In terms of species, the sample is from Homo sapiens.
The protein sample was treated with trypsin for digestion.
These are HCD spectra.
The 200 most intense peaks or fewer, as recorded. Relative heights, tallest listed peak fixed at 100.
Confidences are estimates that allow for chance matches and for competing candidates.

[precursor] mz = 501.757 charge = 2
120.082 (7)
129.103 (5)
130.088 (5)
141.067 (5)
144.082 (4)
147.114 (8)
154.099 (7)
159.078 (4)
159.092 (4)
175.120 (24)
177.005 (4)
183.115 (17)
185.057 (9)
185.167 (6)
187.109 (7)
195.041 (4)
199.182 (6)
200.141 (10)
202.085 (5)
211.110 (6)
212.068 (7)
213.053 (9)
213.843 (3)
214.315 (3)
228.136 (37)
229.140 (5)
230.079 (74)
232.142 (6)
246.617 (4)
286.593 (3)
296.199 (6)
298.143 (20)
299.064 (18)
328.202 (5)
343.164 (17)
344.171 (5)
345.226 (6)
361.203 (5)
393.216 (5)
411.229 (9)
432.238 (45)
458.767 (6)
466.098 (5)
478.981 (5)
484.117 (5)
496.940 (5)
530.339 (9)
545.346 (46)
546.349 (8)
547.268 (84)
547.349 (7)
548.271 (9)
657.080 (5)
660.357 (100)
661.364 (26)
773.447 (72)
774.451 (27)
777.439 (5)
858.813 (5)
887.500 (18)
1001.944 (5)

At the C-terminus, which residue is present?
Arginine (R).

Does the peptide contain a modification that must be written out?
Yes, this peptide has deamidation on N5.

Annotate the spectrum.
y1 +R = 175.120 | y2 +W = 361.203 | y3 +A = 432.238 | y4 +N[+0.9840] = 547.268 | y5 +L = 660.357 | y6 +L = 773.447 | b2 +DN = 230.079 | b3 +L = 343.164 | b2-H2O = 212.068 | b2-NH3 = 213.053 | a2 = 202.085 | internal NL-CO = 200.141 | internal NL = 228.136 | imm W = 159.092 | internal NL iso1 = 229.140 | y4 iso1 = 548.271 | y5 iso1 = 661.364 | y6 iso1 = 774.451

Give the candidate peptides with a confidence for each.
DNLLN[+0.9840]AWR (high, 99%)

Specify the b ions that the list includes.
b2 and b3.

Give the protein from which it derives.
Transducin-like enhancer protein 1 (TLE1, Q04724), residues 719 to 726 (not unique: other genes encoding it, 3).